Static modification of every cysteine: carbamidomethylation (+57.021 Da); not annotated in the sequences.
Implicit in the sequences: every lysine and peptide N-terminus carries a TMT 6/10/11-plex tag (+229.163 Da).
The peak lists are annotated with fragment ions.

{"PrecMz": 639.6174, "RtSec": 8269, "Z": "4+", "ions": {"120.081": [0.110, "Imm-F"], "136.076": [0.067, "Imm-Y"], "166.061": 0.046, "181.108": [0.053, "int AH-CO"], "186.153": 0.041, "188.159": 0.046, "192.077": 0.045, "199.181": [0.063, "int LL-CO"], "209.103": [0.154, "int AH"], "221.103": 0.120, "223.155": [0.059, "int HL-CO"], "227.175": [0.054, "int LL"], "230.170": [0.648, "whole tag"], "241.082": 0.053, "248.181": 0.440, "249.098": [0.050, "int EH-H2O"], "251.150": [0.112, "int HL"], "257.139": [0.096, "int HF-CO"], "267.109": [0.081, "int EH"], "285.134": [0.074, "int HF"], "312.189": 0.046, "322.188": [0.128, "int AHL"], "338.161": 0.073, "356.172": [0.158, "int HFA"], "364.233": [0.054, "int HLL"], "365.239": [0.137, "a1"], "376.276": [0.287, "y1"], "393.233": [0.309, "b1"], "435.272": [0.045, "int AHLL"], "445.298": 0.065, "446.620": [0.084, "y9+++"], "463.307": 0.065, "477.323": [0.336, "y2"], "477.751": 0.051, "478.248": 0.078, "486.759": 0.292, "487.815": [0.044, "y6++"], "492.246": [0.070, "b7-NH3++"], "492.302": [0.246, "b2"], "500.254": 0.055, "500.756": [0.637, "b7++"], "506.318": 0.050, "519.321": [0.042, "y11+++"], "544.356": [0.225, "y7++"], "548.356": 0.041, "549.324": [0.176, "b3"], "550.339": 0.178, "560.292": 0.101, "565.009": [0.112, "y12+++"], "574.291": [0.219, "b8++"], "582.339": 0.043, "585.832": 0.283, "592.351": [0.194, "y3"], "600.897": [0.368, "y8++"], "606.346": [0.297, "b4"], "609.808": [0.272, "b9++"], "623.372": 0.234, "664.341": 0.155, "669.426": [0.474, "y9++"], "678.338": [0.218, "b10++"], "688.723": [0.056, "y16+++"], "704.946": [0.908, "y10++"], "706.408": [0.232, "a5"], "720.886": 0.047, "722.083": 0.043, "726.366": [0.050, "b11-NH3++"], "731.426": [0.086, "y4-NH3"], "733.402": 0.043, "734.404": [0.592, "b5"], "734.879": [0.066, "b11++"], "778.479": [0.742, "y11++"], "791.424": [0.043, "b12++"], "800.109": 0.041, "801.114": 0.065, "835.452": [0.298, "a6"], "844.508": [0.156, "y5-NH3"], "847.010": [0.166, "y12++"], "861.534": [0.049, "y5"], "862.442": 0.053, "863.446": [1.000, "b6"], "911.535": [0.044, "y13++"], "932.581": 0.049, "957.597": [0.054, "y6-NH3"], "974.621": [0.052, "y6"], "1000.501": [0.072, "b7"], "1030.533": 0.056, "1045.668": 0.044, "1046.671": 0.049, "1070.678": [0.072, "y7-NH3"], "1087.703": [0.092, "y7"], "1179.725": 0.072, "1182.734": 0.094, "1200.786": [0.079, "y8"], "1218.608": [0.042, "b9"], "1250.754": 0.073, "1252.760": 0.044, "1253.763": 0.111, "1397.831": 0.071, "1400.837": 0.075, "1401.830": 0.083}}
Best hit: YVGGQEHFAHLLILRDTK, 99%
Molecular formula: C112[13C]8H189N29[15N]2O30
Calculated mass: 2554.4426 Da
Mass error: -0.8 ppm
Share of listed intensity explained: 76%
Taxon: Homo sapiens
Order not fixed by the main ion series: L14-R15

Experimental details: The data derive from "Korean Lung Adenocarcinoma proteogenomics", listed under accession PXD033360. The analysed material came from Homo sapiens. Conditions of this sample: material: lung tissue; clinical group: never-smoker lung adenocarcinoma without EGFR or ALK alteration; extract: tryptic peptides, high-pH reversed-phase fraction, global proteome; fraction: 17. Protease: trypsin. For these measurements the instrument was Q Exactive and fragmentation was done by HCD.